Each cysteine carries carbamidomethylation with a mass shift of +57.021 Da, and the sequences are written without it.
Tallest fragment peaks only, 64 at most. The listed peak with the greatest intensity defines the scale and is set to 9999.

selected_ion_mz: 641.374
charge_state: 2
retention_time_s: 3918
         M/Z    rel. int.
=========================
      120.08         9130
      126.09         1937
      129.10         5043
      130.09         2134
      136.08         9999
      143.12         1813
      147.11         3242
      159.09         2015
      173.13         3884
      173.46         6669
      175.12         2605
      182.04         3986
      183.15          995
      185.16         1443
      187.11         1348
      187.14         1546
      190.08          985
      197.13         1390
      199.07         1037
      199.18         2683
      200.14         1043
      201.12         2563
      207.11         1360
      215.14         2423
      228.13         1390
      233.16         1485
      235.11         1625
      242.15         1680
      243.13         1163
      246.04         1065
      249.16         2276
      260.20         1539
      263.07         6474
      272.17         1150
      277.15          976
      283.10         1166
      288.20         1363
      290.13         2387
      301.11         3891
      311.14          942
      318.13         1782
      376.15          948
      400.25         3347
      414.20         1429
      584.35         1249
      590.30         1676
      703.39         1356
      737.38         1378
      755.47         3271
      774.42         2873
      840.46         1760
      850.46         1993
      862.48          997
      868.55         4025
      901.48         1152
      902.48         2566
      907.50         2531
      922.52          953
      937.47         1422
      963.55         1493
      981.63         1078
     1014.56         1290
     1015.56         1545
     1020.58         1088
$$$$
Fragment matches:
- y1, 147.11
- y4, 400.25
- y7, 755.47
- y8, 868.55
- y9, 981.63
- b3, 301.11
- b4, 414.20
- y1-H2O, 129.10
- y1-NH3, 130.09
- b3-H2O, 283.10
Match: DGQILLELPGVK
Probability: 0.90
Molecular formula: C58H100N14O18
Monoisotopic mass: 1280.7340 Da
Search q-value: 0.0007
Precursor neutral mass: 1280.733 Da
Residues whose order the peaks leave open: D1-Q3, L6-L8, P9-V11

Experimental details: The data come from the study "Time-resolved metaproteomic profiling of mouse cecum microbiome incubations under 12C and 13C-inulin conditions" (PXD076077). enzyme=trypsin. Fragmentation: HCD; instrument: Orbitrap Fusion.